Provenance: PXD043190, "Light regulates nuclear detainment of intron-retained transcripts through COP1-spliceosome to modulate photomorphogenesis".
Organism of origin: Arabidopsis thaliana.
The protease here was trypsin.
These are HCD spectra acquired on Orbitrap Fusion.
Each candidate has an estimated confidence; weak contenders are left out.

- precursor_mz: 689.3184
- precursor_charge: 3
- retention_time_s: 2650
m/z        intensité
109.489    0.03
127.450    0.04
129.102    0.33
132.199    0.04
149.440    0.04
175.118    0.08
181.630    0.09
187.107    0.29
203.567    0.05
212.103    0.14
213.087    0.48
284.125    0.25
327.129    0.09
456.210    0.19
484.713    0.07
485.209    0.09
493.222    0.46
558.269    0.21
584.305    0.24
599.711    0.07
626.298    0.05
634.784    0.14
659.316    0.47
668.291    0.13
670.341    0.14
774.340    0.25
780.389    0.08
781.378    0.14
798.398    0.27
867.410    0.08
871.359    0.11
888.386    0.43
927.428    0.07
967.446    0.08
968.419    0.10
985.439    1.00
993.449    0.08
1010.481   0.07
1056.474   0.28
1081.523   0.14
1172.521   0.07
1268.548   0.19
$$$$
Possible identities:
1. DVKPTEQPDAPNDTGYYR 99%
Mods: none | Chemical formula: C89H132N24O33 | Precursor error: -2.7 ppm | Matched intensity: 82% | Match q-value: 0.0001 | Specificity: one end was not made by the enzyme | Residues whose order the peaks leave open: D1-E6, P8-D9, G15-Y17
Explained peaks: [(175.12, "y1"), (187.11, "a2"), (212.10, "int. PN"), (213.09, "int. PD"), (284.13, "int. PDA"), (327.13, "int. PND"), (456.21, "int. PTEQ"), (484.71, "y8-NH3^2"), (493.22, "y8^2"), (558.27, "y4"), (634.78, "y11^2"), (659.32, "y5"), (668.29, "int. PTEQPD"), (670.34, "b6"), (774.34, "y6"), (780.39, "b7-H2O"), (781.38, "b7-NH3"), (798.40, "b7"), (871.36, "y7-NH3"), (888.39, "y7"), (968.42, "y8-NH3"), (985.44, "y8"), (993.45, "b9-NH3"), (1010.48, "b9"), (1056.47, "y9"), (1081.52, "b10"), (1268.55, "y11")]